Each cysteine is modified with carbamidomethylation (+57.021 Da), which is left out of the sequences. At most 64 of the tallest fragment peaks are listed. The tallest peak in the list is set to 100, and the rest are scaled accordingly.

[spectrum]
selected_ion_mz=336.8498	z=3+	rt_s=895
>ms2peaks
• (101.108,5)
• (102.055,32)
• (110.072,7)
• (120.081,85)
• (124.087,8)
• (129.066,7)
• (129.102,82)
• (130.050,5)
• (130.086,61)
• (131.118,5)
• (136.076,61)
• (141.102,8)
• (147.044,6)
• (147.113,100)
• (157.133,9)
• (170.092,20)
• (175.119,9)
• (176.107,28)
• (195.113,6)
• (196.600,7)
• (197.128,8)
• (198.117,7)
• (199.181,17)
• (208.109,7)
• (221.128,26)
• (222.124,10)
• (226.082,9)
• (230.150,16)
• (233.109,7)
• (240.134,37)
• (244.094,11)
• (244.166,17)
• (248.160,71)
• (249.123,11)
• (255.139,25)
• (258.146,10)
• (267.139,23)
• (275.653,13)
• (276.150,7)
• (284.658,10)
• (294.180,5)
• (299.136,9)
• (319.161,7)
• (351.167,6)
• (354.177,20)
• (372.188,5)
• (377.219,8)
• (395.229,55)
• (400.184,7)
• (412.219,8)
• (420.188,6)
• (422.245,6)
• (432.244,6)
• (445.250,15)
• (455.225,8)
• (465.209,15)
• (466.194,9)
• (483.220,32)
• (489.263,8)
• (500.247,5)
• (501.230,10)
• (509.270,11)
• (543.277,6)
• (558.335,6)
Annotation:
| m/z | ion |
|---|---|
| 147.113 | y1 |
| 248.160 | y2 |
| 395.229 | y3 |
| 198.117 | y3(2+) |
| 258.146 | b2 |
| 372.188 | b3 |
| 501.230 | b4 |
| 129.102 | y1-H2O |
| 130.086 | y1-NH3 |
| 377.219 | y3-H2O |
| 240.134 | b2-H2O |
| 354.177 | b3-H2O |
| 483.220 | b4-H2O |
| 102.055 | a1 |
| 230.150 | a2 |
| 221.128 | int FT-CO |
| 226.082 | int NE-H2O |
| 244.094 | int NE |
| 249.123 | int FT |
| 101.108 | K immonium |
| 120.081 | F immonium |
Call: EKNEIFTK [0.99]
PTMs: none; Backbone bonds with an ion: 6 of 7

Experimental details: The proteins had been digested by trypsin. Instrument = Q Exactive HF; fragmentation = HCD.